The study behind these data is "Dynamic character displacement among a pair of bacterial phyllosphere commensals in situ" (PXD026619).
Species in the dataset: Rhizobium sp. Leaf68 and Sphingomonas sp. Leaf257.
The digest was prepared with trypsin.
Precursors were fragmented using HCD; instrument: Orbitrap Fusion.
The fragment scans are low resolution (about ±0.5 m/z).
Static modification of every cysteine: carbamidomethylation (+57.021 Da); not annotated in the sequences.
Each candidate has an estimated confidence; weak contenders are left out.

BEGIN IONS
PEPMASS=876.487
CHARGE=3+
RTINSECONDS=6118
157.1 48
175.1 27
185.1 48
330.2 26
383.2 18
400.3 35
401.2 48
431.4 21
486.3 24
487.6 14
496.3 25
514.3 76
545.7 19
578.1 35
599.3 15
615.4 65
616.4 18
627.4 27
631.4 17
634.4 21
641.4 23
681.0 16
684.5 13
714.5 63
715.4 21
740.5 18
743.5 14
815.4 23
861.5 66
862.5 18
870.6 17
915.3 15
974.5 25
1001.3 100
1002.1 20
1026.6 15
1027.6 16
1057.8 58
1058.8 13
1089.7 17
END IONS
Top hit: ALTDLIGDKVQLVGDDLFVTNPKR (confidence 0.99)
PTMs: none
Molecular formula: C117H195N31O37
Monoisotopic mass: 2626.4330 Da
Intensity explained: 82%
Backbone bonds with an ion: 15 of 23
Neutral mass: 2626.439 Da
Residues the ladder does not order: A1-L2, T3-D4, G7-D8, K9-V10, G14-D15, T20-N21, P22-K23
Peak identities: 1001.3 = y18^2, 514.3 = y4 or b5, 861.5 = y7, 615.4 = y5, 714.5 = y6, 1057.8 = y19^2 or b20^2, 401.2 = b4, 157.1 = y1-18 or a2, 185.1 = b2, 400.3 = y3, 578.1 = b11^2, 175.1 = y1, 627.4 = b6, 496.3 = b5-18 or y4-18, 974.5 = y8, 815.4 = y22^3, 431.4 = y7^2, 634.4 = b12^2, 715.4 = y6 M+1, 616.4 = y5 M+1, 383.2 = b4-18 or y3-17, 862.5 = y7 M+1, 1089.7 = y9, 631.4 = y11^2, 870.6 = parent-18^3, 681.0 = y12^2, 1026.6 = b10, 915.3 = y16^2